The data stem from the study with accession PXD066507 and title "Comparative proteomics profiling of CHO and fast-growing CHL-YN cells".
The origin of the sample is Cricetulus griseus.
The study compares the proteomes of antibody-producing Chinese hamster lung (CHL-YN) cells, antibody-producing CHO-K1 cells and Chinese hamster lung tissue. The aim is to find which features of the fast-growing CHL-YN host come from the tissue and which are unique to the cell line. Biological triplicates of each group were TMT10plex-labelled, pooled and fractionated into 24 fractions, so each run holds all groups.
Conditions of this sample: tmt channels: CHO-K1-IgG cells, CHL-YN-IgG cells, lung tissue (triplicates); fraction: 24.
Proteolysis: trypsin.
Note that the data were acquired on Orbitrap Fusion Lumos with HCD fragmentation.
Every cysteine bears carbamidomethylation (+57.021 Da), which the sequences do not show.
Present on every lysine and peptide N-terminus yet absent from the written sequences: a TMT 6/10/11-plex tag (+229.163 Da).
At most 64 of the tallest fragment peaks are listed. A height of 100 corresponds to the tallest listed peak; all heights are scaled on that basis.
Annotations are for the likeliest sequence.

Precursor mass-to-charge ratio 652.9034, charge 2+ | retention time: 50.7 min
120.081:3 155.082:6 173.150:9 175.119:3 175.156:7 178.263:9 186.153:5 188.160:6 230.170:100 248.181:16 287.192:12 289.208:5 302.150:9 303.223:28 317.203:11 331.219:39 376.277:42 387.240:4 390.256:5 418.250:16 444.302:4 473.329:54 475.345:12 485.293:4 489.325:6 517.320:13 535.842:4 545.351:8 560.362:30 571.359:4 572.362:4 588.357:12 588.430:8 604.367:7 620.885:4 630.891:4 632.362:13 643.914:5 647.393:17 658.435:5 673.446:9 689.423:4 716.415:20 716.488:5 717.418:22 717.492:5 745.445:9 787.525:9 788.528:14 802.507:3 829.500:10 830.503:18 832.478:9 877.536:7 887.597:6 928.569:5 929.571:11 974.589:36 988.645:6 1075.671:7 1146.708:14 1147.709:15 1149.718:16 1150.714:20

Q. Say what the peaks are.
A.
y1	376.277
y2	473.329
y3	560.362
y4	673.446
y6	877.536
y7	974.589
b1	331.219
b3	485.293
b4	632.362
b5	745.445
b6	832.478
y5-H2O	802.507
a1	303.223
a4	604.367
int PGF	302.150
Imm-F	120.081
cleaved tag	230.170

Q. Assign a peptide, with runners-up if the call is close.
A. TPGFISPK
ID confidence: high
Likely interfering peptide: STVAQLVK, 2+, precursor 652.42. Ions: b2 418.250, y2 475.345, b3 517.320, b4 588.357, y3 588.430, b5 716.415, y4 716.488, y5 787.525, b6 829.500, b7 928.569